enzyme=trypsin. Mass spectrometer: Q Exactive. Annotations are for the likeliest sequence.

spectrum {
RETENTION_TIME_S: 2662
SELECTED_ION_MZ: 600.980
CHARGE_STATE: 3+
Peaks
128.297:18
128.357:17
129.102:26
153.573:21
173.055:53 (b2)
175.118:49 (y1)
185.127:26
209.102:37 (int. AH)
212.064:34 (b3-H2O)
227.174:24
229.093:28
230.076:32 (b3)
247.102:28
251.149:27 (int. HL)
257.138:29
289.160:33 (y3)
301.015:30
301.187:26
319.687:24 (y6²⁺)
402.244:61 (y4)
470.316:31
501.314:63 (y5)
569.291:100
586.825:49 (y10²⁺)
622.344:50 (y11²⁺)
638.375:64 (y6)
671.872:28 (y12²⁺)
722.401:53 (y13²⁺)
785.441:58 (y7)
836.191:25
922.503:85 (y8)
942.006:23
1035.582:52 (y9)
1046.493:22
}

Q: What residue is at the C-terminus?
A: R, arginine.

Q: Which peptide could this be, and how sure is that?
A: DGGQTVAHLHFHVLGGR
Certainty: almost certain